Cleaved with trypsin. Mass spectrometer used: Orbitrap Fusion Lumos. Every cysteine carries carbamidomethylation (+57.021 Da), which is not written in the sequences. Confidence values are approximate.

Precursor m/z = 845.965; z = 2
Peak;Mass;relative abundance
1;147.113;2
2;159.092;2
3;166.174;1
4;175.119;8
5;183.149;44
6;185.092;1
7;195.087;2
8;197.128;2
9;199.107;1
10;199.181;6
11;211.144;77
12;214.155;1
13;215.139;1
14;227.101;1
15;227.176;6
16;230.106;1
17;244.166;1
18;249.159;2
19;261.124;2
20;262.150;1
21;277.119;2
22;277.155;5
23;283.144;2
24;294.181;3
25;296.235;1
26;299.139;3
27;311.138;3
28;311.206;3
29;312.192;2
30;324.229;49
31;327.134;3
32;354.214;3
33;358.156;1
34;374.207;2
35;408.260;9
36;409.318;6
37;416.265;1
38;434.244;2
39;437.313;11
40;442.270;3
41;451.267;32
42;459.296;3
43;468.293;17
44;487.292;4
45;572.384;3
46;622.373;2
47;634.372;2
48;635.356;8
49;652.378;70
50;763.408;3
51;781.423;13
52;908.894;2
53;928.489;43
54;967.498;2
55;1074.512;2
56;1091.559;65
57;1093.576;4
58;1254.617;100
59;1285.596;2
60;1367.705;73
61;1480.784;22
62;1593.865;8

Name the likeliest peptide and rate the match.
PLILYYFEPSPPVR
Est. probability: 0.99

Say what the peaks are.
1254.62 [y10], 211.14 [b2], 1367.71 [y11], 652.38 [y6], 1091.56 [y9], 324.23 [b3], 183.15 [a2], 928.49 [y8], 451.27 [y4-NH3], 1480.78 [y12], 468.29 [y4], 781.42 [y7], 437.31 [b4], 175.12 [y1], 1593.87 [y13], 635.36 [y6-NH3], 227.18 [int LI], 409.32 [a4], 199.18 [int LI-CO], 277.16 [int LY], 299.14 [int YY-CO], 763.41 [y7-H2O], 354.21 [y3-NH3], 294.18 [int PPV], 311.14 [int YF], 327.13 [int YY], 634.37 [y6-H2O], 197.13 [int PV], 249.16 [int LY-CO], 277.12 [int FE], 283.14 [int YF-CO], 199.11 [int EP-CO], 227.10 [int EP], 296.24 [a3], 185.09 [int PS]

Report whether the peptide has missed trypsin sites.
No.

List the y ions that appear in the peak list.
y1, y4, y6, y7, y8, y9, y10, y11, y12 and y13.

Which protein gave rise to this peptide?
Uncharacterized protein (g.39059, A0A1B6EJ08, Cuerna arida), residues 41 to 54 (not unique: other genes encoding it, 1).